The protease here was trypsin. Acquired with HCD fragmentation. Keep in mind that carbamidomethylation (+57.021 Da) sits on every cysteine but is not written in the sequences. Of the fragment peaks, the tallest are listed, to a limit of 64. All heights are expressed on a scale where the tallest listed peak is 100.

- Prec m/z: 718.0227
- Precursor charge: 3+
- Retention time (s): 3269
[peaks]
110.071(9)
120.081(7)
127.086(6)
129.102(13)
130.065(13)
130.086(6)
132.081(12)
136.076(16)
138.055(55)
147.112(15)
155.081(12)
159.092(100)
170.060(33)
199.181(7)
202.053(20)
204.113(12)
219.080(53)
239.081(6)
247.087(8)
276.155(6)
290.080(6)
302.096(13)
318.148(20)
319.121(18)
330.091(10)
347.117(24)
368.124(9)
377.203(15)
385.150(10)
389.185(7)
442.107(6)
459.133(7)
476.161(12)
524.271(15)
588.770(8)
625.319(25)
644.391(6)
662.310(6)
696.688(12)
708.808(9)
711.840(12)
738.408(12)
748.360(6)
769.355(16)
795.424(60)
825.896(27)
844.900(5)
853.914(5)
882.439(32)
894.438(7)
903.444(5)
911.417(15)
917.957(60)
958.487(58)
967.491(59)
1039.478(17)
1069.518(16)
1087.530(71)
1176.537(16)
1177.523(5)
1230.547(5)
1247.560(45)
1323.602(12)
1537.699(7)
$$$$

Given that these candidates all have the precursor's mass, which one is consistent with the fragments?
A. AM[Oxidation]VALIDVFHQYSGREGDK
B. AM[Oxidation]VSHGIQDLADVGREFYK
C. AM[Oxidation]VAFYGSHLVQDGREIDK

A = AM[Oxidation]VALIDVFHQYSGREGDK. Ion types: b and y; matched: 18 for A, 5 for B and 7 for C.

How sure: 0.99
Peak assignments:
ion	m/z
y1 +K	147.112
y7	748.360
y8 +Y	911.417
y9 +Q	1039.478
y10 +H	1176.537
y10^2+	588.770
y11 +F	1323.602
y11^2+	662.310
y12^2+ +V	711.840
y13 +D	1537.699
y13^2+	769.355
y14^2+ +I	825.896
y15^2+ +L	882.439
y16^2+ +A	917.957
y17^2+ +V	967.491
b2 +AM[Oxidation]	219.080
b3 +V	318.148
b4 +A	389.185
y1-H2O	129.102
y1-NH3	130.086
y17-H2O^2+	958.487
b2-CH4SO	155.081
precursor-CH4SO^3+	696.688
int. EGD	302.096
Imm-H	110.071
Imm-F	120.081
Imm-Y	136.076
Another precursor seems to contribute: WCEYGLTFTEK (2+), giving y2 276.155, b2 347.117, y3 377.203, b3 476.161, y4 524.271, y5 625.319, y7 795.424, y9 1087.530, y10 1247.560